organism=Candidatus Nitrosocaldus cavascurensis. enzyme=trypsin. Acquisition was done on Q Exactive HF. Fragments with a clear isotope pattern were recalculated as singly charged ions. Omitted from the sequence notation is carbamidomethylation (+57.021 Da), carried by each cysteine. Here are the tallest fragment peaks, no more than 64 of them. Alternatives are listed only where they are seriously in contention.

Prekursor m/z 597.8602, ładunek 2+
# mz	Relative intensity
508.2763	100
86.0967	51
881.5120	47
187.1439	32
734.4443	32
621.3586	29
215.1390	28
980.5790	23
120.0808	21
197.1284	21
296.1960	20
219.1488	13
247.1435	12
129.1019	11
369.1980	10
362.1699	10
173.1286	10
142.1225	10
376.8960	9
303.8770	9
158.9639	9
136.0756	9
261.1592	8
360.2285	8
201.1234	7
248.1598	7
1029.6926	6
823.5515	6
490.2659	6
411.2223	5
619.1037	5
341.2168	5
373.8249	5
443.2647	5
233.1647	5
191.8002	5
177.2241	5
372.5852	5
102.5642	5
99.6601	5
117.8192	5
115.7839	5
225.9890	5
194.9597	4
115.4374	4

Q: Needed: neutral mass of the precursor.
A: Taking the proton mass 1.00728 off the m/z and then multiplying by 2 gives 1193.706 Da.

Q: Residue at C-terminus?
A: Lysine, i.e. K.

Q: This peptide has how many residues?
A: Peptide length = 10 residues.

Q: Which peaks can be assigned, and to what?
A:
y2: 248.1598
y3: 411.2223
y4: 508.2763
y5: 621.3586
y6: 734.4443
y7: 881.5120
y8: 980.5790
b2: 215.1390
y1-18: 129.1019
y4-18: 490.2659
b2-18: 197.1284
b3-18: 296.1960
b4-18: 443.2647
a2: 187.1439
TV-28 internal: 173.1286
TV internal: 201.1234
VF-28 internal: 219.1488
FI-28 internal: 233.1647
VF internal: 247.1435
FI internal: 261.1592
VFI internal: 360.2285
PYT internal: 362.1699
Imm-L/I: 86.0967
Imm-F: 120.0808
Imm-Y: 136.0756

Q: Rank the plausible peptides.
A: LTVFILPYTK (confidence 99%)

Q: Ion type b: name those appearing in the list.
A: b2.